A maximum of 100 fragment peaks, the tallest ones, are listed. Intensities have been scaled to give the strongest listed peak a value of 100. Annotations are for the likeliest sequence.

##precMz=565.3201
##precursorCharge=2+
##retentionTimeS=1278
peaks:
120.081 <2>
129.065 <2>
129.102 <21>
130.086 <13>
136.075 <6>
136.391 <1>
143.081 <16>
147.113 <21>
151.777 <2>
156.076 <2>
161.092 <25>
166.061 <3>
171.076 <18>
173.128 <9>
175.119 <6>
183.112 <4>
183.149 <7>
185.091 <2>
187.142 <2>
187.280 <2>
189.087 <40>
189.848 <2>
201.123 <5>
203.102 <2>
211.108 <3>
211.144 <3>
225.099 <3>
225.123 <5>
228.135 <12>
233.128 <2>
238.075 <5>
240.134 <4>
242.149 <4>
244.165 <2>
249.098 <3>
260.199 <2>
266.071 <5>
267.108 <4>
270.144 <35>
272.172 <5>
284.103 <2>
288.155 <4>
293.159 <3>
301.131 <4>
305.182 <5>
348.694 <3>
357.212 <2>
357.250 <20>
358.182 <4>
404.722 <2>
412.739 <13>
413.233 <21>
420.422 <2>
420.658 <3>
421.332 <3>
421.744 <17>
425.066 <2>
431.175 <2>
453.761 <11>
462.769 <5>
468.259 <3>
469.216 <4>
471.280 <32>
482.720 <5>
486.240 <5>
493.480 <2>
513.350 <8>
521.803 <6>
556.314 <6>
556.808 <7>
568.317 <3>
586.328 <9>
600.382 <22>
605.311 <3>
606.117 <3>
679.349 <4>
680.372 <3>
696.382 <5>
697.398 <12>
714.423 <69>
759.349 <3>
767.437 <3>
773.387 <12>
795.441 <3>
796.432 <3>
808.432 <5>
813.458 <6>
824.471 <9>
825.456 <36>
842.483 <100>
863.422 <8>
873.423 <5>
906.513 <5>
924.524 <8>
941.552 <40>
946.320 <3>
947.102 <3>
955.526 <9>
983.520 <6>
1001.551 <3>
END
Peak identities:
- y7+, 842.483
- y6+, 714.423
- b2+, 189.087
- y8+, 941.552
- y7-NH3+, 825.456
- b3-H2O+, 270.144
- y8++, 471.280
- a2+, 161.092
- y5+, 600.382
- y1-H2O+, 129.102
- y1+, 147.113
- y7-NH3++, 413.233
- y3+, 357.250
- b2-H2O+, 171.076
- y7++, 421.744
- y1-NH3+, 130.086
- y7-H2O++, 412.739
- VQ internal, 228.135
- b7+, 773.387
- y6-NH3+, 697.398
- a9+, 955.526
- y7-H2O+, 824.471
- TV-CO internal, 173.128
- y8-NH3+, 924.524
- y4+, 513.350
- prec-NH3++, 556.808
- PI-CO internal, 183.149
- prec-H2O++, 556.314
- y9++, 521.803
- b9+, 983.520
- y8-NH3++, 462.769
- QNSR internal, 486.240
- TV internal, 201.123
- b3+, 288.155
- NSR internal, 358.182
- TV-H2O internal, 183.112
- PI internal, 211.144
- y2+, 260.199
Peptide: STVQNSRPIK
How sure: confident
Next best: none
Formula: C47H84N16O16
Calculated mass: 1128.6251 Da
Precursor mass error: +0.5 ppm
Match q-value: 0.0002
Protein's organism: Homo sapiens

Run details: The biological material was derived from Homo sapiens. Affinity purification–mass spectrometry map of protein interactors for about 400 human solute carrier transporters, each expressed as a doxycycline-inducible strep-HA-tagged bait in HEK 293 cells. This subset holds two biological replicate pulldowns of a single bait, SLC15A3. Recorded for this sample: strain: HEK 293 Jump In T-REx; material: cells; genotype: overexpression of strep-HA-tagged SLC15A3; treatment: doxycycline induction; dose: 1 µg/mL doxycycline; time: 24 h induction; medium: high-glucose DMEM with 10% FBS; extract: StrepTactin affinity purification. The protease used was trypsin. Instrument: Q Exactive, HCD.